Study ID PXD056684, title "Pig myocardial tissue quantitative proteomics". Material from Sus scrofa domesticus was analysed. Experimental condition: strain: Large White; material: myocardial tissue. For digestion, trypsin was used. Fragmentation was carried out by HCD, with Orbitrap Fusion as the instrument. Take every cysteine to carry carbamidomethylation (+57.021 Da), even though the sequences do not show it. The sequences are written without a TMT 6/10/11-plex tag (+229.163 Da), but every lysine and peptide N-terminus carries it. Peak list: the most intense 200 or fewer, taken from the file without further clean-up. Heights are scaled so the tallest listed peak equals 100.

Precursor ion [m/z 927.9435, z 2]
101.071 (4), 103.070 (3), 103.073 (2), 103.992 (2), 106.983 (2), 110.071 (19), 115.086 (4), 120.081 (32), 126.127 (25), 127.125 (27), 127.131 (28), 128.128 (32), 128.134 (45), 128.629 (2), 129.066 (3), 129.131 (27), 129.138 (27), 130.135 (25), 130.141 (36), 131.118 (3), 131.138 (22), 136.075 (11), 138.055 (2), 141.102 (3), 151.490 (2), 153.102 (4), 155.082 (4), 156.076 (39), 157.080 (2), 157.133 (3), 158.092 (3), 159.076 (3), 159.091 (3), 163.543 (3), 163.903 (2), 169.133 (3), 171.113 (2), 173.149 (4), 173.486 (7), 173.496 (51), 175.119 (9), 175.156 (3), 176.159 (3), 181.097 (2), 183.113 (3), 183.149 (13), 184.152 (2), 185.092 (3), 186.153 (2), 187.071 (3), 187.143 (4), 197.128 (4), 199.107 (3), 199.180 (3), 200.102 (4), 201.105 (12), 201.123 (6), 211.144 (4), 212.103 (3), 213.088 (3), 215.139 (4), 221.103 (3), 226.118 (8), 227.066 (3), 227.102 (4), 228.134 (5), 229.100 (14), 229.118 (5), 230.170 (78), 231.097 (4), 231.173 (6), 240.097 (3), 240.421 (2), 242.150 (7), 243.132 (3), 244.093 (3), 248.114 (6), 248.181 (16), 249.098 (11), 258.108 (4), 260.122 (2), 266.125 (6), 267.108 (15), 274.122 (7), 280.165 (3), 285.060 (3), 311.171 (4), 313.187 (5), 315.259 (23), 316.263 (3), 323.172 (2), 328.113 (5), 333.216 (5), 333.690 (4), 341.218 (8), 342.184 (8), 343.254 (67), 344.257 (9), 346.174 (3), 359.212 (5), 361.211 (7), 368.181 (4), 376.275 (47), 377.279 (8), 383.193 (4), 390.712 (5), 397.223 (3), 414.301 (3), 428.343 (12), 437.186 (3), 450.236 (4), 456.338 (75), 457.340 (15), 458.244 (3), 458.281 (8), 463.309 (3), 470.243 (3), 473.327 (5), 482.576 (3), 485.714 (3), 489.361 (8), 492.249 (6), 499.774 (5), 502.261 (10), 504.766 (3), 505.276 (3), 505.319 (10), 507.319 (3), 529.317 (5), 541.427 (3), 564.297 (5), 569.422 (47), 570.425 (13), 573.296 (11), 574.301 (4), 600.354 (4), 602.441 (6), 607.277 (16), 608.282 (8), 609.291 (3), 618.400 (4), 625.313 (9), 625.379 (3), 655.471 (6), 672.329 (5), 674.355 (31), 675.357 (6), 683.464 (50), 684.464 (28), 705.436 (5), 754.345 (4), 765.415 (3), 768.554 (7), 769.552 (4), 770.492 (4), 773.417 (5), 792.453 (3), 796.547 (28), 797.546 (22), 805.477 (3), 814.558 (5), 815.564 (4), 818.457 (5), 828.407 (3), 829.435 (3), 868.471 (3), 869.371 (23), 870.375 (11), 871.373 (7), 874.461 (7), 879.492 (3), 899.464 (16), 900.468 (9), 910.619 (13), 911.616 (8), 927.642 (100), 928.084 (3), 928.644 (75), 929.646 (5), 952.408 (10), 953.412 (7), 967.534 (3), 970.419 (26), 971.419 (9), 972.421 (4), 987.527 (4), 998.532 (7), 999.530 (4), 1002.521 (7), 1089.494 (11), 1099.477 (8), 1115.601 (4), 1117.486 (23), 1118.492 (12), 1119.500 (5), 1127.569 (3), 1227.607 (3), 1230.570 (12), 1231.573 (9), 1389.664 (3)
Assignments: {"156.076": "y1 +H", "397.223": "y3 +LQ", "625.313": "y5 +PM", "361.211": "b1 +M", "492.249": "b2 +M", "607.277": "b3 +D", "754.345": "b4 +F", "869.371": "b5 +D", "970.419": "b6 +T", "1117.486": "b7 +F", "1230.570": "b8 +L", "266.125": "y2-H2O", "267.108": "y2-NH3", "952.408": "b6-H2O", "1099.477": "b7-H2O", "333.216": "a1", "1089.494": "a7", "342.184": "internal LPM", "470.243": "internal PMLQ", "101.071": "imm Q", "110.071": "imm H", "120.081": "imm F", "230.170": "intact tag", "126.127": "tag reporter", "127.125": "tag reporter", "127.131": "tag reporter", "128.128": "tag reporter", "128.134": "tag reporter", "129.131": "tag reporter", "129.138": "tag reporter", "130.135": "tag reporter", "130.141": "tag reporter", "131.138": "tag reporter", "157.080": "y1 M+1", "231.173": "intact tag M+1", "608.282": "b3 M+1", "609.291": "b3 M+2", "870.375": "b5 M+1", "871.373": "b5 M+2", "953.412": "b6-H2O M+1", "971.419": "b6 M+1", "972.421": "b6 M+2", "1118.492": "b7 M+1", "1119.500": "b7 M+2", "1231.573": "b8 M+1"}
Likeliest peptide: MMDFDTFLPMLQH
Certainty: very high, 99%
Molecular formula: C81[13C]4H128N17[15N]O22S3 | Calculated mass: 1853.8717 Da | Precursor mass error: +0.4 ppm | Share of listed intensity explained: 36% | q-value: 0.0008 | Measured neutral mass: 1853.872 Da